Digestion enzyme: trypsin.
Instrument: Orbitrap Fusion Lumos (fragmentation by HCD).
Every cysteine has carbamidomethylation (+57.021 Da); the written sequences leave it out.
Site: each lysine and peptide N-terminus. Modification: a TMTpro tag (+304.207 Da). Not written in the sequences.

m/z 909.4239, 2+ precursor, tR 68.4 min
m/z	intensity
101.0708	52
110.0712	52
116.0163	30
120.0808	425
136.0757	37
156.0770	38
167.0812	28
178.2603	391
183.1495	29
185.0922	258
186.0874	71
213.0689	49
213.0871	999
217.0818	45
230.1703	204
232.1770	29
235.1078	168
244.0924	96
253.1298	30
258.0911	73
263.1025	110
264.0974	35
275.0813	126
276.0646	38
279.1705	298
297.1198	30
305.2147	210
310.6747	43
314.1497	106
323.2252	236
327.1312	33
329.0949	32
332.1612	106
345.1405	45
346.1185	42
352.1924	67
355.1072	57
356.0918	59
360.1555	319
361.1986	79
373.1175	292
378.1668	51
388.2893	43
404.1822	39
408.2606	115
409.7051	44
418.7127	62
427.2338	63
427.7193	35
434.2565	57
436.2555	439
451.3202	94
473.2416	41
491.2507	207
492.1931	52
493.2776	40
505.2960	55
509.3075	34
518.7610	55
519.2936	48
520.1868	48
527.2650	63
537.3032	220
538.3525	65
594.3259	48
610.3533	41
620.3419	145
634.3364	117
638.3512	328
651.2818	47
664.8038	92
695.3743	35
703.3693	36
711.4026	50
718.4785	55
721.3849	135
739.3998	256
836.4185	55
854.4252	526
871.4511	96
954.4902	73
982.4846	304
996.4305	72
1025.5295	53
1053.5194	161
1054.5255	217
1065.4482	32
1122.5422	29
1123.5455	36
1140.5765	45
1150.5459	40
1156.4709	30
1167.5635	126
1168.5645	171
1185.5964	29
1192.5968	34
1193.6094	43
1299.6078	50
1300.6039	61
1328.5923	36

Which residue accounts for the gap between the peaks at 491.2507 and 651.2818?
Taking the difference yields 160.0311, in agreement with cysteine (C) with carbamidomethylation, residue mass 160.0306.

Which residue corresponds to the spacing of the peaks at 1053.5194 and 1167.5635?
Taking the difference yields 114.0441, in agreement with asparagine (N), residue mass 114.0429.

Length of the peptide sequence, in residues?
Its length is 13 residues.

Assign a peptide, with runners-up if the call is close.
MTTTDQANCPDFL (confidence 0.99)

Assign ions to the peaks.
immonium Q 101.0708; immonium F 120.0808; y2 279.1705; whole tag 305.2147; int. TDQ-H2O 327.1312; int. TDQ 345.1405; int. ANC 346.1185; int. PDF 360.1555; int. CPD 373.1175; a1 408.2606; b1 436.2555; y4-H2O 473.2416; y4 491.2507; a2 509.3075; b2-H2O 519.2936; int. CPDF 520.1868; b2 537.3032; a3 610.3533; b3-H2O 620.3419; b3 638.3512; y5 651.2818; a4 711.4026; b4-H2O 721.3849; b4 739.3998; b5-H2O 836.4185; b5 854.4252; a6 954.4902; b6 982.4846; a7 1025.5295; b7 1053.5194; b8-NH3 1150.5459; b8 1167.5635; b8 M+1 1168.5645

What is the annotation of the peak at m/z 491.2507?
The ion y4 accounts for m/z 491.2507: the last 4 residues (PDFL), charge 1+.

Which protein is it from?
Apolipoprotein D (Apod, P51910), residues 177 to 189.

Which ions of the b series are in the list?
b1, b2, b3, b4, b5, b6, b7 and b8.